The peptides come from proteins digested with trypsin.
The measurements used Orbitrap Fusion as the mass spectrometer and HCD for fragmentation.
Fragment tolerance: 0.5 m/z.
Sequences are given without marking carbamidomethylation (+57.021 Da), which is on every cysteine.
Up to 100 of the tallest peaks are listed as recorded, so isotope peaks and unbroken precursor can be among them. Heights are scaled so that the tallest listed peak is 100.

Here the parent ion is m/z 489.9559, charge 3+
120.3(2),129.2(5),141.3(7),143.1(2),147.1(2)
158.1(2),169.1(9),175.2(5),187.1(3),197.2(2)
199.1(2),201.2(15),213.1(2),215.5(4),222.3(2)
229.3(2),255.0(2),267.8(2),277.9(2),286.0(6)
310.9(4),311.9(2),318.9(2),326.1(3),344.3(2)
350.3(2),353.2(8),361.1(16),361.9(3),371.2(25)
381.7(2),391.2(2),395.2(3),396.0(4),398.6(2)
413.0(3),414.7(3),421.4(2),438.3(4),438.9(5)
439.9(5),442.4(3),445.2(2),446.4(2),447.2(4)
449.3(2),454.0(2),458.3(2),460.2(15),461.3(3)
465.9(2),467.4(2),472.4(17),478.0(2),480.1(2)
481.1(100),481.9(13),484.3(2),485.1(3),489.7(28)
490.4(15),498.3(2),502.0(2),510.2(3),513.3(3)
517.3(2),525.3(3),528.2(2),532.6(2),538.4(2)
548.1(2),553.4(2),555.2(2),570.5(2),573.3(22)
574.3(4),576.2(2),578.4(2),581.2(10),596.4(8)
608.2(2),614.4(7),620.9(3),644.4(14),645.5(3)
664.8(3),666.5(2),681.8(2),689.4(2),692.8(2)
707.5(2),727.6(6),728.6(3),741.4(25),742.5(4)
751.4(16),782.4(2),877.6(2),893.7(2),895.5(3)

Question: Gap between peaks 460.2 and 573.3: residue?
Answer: For a gap of 113.1, the match is leucine or isoleucine (L/I), with residue mass 113.1.

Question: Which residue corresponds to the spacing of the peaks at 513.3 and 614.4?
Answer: Delta = 101.1; match: threonine (T) (residue mass 101.0).

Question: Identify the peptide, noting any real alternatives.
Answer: AKEIATLPAIVGER (very strong)

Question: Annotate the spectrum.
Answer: 158.1: y1-NH3, 175.2: y1, 361.1: y3, 371.2: y7++, 460.2: y4, 461.3: y4 isotope, 513.3: b5, 573.3: y5, 574.3: y5 isotope, 614.4: b6, 644.4: y6, 645.5: y6 isotope, 741.4: y7, 742.5: y7 isotope, 895.5: b9

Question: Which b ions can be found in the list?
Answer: b5, b6 and b9.